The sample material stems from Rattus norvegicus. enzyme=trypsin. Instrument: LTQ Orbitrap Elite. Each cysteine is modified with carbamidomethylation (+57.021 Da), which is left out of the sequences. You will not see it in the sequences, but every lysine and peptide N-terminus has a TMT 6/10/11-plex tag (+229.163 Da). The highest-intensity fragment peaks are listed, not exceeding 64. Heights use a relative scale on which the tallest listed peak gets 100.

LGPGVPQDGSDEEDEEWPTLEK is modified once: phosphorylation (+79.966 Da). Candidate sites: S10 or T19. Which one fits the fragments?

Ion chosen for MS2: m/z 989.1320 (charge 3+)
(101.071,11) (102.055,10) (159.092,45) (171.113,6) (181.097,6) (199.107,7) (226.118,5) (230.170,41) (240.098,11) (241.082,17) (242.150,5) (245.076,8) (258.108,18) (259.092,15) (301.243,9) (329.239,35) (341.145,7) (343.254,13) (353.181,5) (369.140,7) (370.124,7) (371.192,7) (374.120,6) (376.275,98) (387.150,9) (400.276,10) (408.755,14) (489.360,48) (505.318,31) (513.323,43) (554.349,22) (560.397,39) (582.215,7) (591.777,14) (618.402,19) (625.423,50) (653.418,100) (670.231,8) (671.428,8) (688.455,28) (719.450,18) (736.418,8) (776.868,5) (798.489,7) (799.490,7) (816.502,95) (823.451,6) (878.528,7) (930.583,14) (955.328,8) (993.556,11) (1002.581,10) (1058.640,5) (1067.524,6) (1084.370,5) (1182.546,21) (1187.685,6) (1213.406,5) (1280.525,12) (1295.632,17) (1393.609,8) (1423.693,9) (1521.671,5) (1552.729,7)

Site = S10; peptide = LGPGVPQDGS[Phospho]DEEDEEWPTLEK. Ion(s) y5(2+) at 408.755, y4 at 719.450 and y5 at 816.502: match for S10, no match for T19.

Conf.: 99%
Fragment matches:
  376.275 y1
  505.318 y2
  618.402 y3
  719.450 y4
  816.502 y5
  408.755 y5(2+)
  1002.581 y6
  343.254 b1
  400.276 b2
  554.349 b4
  653.418 b5
  878.528 b7
  993.556 b8
  798.489 y5-H2O
  625.423 a5
  171.113 int. PT-CO
  181.097 int. PT-H2O
  199.107 int. PT
  226.118 int. PQ
  241.082 int. EE-H2O
  245.076 int. DE
  259.092 int. EE
  341.145 int. PQD
  374.120 int. DEE
  101.071 immonium Q
  102.055 immonium E
  159.092 immonium W
  230.170 cleaved tag